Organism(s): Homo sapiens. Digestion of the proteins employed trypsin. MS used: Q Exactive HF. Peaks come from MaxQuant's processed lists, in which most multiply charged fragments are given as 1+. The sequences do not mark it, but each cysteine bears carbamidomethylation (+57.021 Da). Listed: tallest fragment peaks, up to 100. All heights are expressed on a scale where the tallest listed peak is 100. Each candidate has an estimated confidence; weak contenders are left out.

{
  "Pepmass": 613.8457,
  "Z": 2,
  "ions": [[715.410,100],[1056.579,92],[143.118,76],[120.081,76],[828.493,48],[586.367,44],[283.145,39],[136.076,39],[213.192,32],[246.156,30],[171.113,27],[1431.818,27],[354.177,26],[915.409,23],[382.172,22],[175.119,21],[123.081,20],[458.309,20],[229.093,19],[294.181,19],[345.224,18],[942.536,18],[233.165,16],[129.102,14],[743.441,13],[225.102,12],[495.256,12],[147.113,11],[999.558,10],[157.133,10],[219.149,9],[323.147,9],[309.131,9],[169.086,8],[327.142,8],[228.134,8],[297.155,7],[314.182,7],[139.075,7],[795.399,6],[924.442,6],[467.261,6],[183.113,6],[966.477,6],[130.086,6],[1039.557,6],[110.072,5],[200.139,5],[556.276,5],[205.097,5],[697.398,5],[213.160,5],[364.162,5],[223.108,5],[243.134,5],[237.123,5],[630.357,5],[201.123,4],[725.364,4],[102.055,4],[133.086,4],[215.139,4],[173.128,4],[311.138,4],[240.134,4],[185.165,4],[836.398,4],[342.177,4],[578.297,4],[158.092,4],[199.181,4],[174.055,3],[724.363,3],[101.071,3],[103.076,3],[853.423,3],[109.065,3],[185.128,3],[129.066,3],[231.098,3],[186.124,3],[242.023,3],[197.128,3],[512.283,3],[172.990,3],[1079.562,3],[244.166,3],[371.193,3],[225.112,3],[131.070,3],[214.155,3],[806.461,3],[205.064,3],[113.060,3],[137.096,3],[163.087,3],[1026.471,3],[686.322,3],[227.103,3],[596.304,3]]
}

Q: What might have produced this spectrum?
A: GLGGNIEQLVAR [0.99]

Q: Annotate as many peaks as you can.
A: 175.119 y1, 246.156 y2, 345.224 y3, 458.309 y4, 586.367 y5, 715.410 y6, 828.493 y7, 942.536 y8, 999.558 y9, 1056.579 y10, 171.113 b2, 228.134 b3, 512.283 b6, 158.092 y1-17, 697.398 y6-18, 1039.557 y10-17, 382.172 b5-17, 495.256 b6-17, 143.118 a2, 200.139 a3, 185.165 internal LV-28, 213.160 internal LV, 215.139 internal IE-28, 229.093 internal GGN, 243.134 internal IE, 342.177 internal LGGN, 371.193 internal IEQ, 101.071 Imm-Q, 102.055 Imm-E